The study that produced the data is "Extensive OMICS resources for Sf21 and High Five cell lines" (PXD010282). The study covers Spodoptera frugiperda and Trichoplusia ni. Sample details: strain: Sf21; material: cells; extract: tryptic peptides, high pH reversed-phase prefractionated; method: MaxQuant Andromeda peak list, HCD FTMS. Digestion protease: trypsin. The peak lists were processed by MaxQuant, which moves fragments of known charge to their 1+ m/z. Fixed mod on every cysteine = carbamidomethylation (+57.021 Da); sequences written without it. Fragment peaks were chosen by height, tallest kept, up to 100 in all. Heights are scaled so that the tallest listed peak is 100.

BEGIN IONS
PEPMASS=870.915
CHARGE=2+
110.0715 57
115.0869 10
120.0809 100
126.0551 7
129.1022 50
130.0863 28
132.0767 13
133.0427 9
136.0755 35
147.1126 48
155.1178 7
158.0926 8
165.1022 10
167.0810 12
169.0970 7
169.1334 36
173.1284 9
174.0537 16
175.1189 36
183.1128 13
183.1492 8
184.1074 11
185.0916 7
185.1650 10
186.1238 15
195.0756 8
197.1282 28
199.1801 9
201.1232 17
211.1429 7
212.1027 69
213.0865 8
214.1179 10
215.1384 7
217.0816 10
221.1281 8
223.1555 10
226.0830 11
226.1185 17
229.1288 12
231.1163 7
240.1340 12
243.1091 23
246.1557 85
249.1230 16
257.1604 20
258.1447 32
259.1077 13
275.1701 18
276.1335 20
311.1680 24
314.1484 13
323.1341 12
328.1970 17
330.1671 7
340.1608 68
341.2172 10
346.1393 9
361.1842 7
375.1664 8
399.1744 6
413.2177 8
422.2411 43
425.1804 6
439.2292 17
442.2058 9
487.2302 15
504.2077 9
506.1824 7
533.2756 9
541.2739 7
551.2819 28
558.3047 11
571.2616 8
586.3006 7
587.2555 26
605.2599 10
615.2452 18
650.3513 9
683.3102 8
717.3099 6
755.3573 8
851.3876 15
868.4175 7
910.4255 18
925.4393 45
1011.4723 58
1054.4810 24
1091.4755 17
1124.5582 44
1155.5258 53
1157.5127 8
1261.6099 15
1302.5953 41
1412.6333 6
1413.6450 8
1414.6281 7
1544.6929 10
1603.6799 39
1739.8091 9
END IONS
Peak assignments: 147.1126 (y1 +K); 275.1701 (y2 +Q); 422.2411 (y3 +F); 551.2819 (y4 +E); 650.3513 (y5 +V); 868.4175 (y6 +W[Dioxidation]); 925.4393 (y7 +G); 1054.4810 (y8 +E); 1155.5258 (y9 +T); 1302.5953 (y10 +F); 1544.6929 (y12 +NQ); 197.1282 (b2 +VP); 311.1680 (b3 +N); 439.2292 (b4 +Q); 586.3006 (b5 +F); 1091.4755 (b9); 129.1022 (y1-H2O); 130.0863 (y1-NH3); 257.1604 (y2-H2O); 258.1447 (y2-NH3); 533.2756 (y4-H2O); 851.3876 (y6-NH3); 1412.6333 (y11-H2O); 169.1334 (a2); 558.3047 (a5); 340.1608 (int. PNQ); 375.1664 (int. GW[Dioxidation]V); 487.2302 (int. PNQF); 504.2077 (int. EGW[Dioxidation]V); 120.0809 (Imm-F); 1413.6450 (y11-H2O 13C)
Best match: VPNQFTEGW[Dioxidation]VEFQK (confidence 0.90)
Modifications: dioxidation on W9 | Elemental formula: C80H113N19O25 | Calculated mass: 1739.8155 Da | Residues the ladder does not order: V1-P2